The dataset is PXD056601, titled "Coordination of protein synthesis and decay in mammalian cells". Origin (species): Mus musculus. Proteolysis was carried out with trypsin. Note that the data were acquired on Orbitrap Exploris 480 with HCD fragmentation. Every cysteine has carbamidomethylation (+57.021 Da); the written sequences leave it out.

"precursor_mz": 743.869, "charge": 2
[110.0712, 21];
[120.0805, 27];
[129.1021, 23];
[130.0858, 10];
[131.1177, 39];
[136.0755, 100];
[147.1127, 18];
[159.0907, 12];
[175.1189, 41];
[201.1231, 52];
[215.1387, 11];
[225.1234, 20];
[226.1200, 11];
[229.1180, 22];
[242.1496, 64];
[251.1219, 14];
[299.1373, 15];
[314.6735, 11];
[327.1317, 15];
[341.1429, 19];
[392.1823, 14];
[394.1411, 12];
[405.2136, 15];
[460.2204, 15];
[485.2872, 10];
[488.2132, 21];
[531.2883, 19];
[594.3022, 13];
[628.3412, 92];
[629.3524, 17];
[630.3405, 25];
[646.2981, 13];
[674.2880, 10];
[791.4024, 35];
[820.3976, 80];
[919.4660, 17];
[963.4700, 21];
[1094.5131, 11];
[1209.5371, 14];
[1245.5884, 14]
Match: LQYYVPENFWK, secure
PTMs: none | Monoisotopic mass: 1485.7293 Da | Bond coverage: 6 of 10 | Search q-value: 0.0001 | Protein: Ubiquitin carboxyl-terminal hydrolase 24 (Usp24, B1AY13) | Position in protein: 1744-1754 | Protein's organism: Mus musculus | Order taken from the database: L1-Q2, P6-E7, N8-W10
Assigned peaks:
[110.0712, 21] "unknown";
[120.0805, 27] "Imm-F";
[129.1021, 23] "y1-H2O";
[130.0858, 10] "y1-NH3";
[131.1177, 39] "unknown";
[136.0755, 100] "Imm-Y";
[147.1127, 18] "y1";
[159.0907, 12] "Imm-W";
[175.1189, 41] "unknown";
[201.1231, 52] "unknown";
[215.1387, 11] "unknown";
[225.1234, 20] "b2-NH3";
[226.1200, 11] "unknown";
[229.1180, 22] "unknown";
[242.1496, 64] "b2";
[251.1219, 14] "unknown";
[299.1373, 15] "unknown";
[314.6735, 11] "unknown";
[327.1317, 15] "unknown";
[341.1429, 19] "int PEN";
[392.1823, 14] "unknown";
[394.1411, 12] "unknown";
[405.2136, 15] "b3";
[460.2204, 15] "unknown";
[485.2872, 10] "unknown";
[488.2132, 21] "int PENF";
[531.2883, 19] "unknown";
[594.3022, 13] "y4";
[628.3412, 92] "unknown";
[629.3524, 17] "unknown";
[630.3405, 25] "unknown";
[646.2981, 13] "unknown";
[674.2880, 10] "int PENFW";
[791.4024, 35] "unknown";
[820.3976, 80] "y6";
[919.4660, 17] "y7";
[963.4700, 21] "unknown";
[1094.5131, 11] "unknown";
[1209.5371, 14] "unknown";
[1245.5884, 14] "y9"
Likely also present: MFDMGFEPQVMR, 2+, precursor 744.33. Ions: 175.1189: y1 | 394.1411: b3 | 630.3405: y5 | 963.4700: y8 | 1094.5131: y9 | 1209.5371: y10